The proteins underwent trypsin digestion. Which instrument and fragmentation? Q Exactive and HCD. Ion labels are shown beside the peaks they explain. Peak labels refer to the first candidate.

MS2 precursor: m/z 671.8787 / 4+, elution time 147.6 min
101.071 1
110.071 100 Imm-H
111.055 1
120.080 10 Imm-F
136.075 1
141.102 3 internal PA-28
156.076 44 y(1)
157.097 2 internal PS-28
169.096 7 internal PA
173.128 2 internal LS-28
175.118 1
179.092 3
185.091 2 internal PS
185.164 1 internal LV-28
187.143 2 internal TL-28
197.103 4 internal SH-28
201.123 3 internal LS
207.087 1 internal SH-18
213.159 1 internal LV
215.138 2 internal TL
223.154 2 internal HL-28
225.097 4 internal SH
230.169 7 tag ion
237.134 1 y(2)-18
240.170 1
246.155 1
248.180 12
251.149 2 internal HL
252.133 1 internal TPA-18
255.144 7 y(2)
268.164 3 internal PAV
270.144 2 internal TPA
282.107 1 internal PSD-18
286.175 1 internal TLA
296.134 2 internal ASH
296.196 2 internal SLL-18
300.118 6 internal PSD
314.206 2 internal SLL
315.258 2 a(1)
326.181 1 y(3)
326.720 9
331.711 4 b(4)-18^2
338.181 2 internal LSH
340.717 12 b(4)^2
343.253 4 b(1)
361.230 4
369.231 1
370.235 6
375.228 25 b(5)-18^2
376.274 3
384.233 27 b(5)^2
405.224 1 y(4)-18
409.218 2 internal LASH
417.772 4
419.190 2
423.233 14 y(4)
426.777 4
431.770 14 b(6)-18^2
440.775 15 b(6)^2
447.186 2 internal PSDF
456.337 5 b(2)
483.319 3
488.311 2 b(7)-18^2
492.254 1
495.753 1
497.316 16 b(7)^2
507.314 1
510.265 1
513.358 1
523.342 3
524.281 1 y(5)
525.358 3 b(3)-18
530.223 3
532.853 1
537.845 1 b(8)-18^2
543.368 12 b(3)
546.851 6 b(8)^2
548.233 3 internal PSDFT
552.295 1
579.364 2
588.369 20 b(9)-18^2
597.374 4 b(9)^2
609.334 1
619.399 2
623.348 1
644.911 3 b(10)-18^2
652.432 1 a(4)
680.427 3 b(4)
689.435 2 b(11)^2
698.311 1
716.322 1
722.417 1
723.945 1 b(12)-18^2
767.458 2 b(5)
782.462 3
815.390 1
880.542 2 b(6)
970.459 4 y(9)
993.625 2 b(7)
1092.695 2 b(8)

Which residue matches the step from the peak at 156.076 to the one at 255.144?
The interval measures 99.068 and matches valine (V), residue mass 99.068.

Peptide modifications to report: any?
Yes. Modification(s): a TMT 6/10/11-plex tag on the N-terminus.

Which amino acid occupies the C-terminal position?
Residue: histidine (H).

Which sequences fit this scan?
[TMT6plex]-LLSHSLLVTLASHLPSDFTPAVH
Confidence: near certain

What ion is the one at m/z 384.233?
The signal at m/z 384.233 is annotated b(5)^2: the first 5 residues (LLSHS), charge 2+.

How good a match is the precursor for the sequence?
-1.6 ppm, based on a calculated m/z of 671.8798.

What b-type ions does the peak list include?
b1, b2, b3, b4, b5, b6, b7, b8, b9 and b11.